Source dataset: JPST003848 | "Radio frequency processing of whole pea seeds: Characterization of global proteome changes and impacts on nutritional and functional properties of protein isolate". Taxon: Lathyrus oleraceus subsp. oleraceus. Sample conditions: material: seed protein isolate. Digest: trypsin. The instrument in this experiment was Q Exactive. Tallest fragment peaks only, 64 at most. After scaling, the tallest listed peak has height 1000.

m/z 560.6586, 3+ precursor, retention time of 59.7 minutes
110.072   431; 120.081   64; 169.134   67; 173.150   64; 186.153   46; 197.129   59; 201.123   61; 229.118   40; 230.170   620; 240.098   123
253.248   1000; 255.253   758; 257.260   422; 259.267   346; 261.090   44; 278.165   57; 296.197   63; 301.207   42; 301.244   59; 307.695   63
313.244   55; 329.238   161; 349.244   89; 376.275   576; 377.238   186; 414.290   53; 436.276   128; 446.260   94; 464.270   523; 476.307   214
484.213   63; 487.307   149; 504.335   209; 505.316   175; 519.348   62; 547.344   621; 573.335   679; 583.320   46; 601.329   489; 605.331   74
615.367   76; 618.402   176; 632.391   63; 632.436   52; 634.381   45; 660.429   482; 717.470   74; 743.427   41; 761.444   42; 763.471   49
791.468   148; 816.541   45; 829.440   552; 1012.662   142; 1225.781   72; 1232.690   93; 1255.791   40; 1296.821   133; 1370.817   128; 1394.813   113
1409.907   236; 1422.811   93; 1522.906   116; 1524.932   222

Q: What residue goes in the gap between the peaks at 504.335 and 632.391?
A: The step is 128.056; glutamine (Q) has residue mass 128.059 and matches it.

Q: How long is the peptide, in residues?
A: 10 residues.

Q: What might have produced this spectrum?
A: [TMT6plex]-VFAIMEQQQK[TMT6plex]
ID confidence: 99%
Lower-ranked matches: none in contention

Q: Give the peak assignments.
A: 376.275 -> y1, 504.335 -> y2, 632.391 -> y3, 329.238 -> b1, 476.307 -> b2, 547.344 -> b3, 660.429 -> b4, 791.468 -> b5, 487.307 -> y2-NH3, 615.367 -> y3-NH3, 743.427 -> y4-NH3, 301.244 -> a1, 519.348 -> a3, 632.436 -> a4, 763.471 -> a5, 120.081 -> imm(F), 230.170 -> cleaved tag
Probably mixed in: [TMT6plex]-FSHLDIAGRPVVVLEK[TMT6plex] [z=4] - 464.270 -> b2, 505.316 -> y2, 601.329 -> b3, 618.402 -> y3, 717.470 -> y4, 816.541 -> y5, 829.440 -> b5, 1012.662 -> y7, 1225.781 -> y9, 1296.821 -> y10, 1409.907 -> y11, 1422.811 -> b11, 1524.932 -> y12